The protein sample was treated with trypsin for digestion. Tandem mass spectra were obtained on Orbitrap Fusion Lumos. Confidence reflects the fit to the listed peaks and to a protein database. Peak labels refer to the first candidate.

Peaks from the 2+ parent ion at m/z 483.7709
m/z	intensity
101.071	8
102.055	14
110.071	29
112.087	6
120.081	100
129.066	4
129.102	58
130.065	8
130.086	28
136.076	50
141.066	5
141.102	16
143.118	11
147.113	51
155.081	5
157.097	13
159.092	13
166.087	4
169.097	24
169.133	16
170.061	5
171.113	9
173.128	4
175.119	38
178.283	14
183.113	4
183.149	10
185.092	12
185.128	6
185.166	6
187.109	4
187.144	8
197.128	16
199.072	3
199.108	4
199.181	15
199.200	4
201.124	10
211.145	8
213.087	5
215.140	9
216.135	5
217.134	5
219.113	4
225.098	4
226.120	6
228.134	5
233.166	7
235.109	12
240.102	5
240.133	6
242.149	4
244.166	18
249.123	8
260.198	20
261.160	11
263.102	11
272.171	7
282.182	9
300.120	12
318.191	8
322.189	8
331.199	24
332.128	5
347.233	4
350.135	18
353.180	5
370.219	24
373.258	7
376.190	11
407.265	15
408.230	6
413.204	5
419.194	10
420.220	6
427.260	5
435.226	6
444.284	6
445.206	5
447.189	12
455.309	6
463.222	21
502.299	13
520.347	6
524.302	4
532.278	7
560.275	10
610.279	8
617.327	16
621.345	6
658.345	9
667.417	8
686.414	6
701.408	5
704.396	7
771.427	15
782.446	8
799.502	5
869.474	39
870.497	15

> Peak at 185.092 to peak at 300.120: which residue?
A gap of 115.028 fits aspartate (D), residue mass 115.027.

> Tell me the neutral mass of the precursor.
Multiplying (m/z − 1.00728) by 2 gives a neutral mass of 965.527 Da.

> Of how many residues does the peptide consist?
Number of residues: 8.

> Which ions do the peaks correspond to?
120.081: F immonium | 129.102: y1-H2O | 130.086: y1-NH3 | 147.113: y1 | 157.097: a2 | 185.092: b2 | 260.198: y2 | 300.120: b3 | 350.135: int. SDF | 376.190: int. DFL | 407.265: y3 | 408.230: int. FLF | 419.194: a4 | 447.189: b4 | 463.222: int. SDFL | 520.347: y4 | 532.278: a5 | 560.275: b5 | 667.417: y5 | 782.446: y6 | 869.474: y7

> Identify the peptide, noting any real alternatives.
PSDFLFLK
Confidence in the match: 99%

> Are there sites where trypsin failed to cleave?
None were missed.

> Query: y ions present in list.
y1, y2, y3, y4, y5, y6 and y7.

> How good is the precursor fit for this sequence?
m/z calculated: 483.7684. Resulting error: +5.2 ppm.